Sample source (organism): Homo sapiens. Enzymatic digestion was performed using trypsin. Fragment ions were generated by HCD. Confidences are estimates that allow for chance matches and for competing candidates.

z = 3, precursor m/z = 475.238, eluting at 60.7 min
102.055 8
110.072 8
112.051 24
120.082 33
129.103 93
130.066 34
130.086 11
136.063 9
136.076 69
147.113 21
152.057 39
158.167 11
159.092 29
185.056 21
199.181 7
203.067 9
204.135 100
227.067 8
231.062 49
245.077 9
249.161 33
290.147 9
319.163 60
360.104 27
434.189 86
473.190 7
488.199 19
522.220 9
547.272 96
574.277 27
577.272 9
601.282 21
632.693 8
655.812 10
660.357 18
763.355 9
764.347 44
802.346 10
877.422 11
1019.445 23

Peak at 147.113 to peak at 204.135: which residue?
Observed 57.022, residue mass 57.021, matched to glycine (G).

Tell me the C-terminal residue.
Lysine, symbol K.

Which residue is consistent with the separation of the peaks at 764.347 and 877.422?
Delta = 113.075; match: leucine or isoleucine (L/I) (residue mass 113.084).

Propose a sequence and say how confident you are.
LYKDDQ[+0.9840]LLDDGK
Match confidence: firm

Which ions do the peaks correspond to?
147.11 y_1; 204.14 y_2; 319.16 y_3; 434.19 y_4; 547.27 y_5; 660.36 y_6; 1019.45 y_9; 574.28 y_10++; 655.81 y_11++; 764.35 b_6; 877.42 b_7; 129.10 y_1-H2O; 130.09 y_1-NH3; 249.16 a_2; 203.07 internal DD-CO; 231.06 internal DD; 245.08 internal DQ[+0.9840]; 360.10 internal DDQ[+0.9840]; 473.19 internal DDQ[+0.9840]L; 488.20 internal KDDQ[+0.9840]; 522.22 internal YKDD; 136.08 imm(Y)

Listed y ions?
y1, y2, y3, y4, y5, y6, y9, y10 and y11.

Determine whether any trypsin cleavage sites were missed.
The peptide has 1, after K3.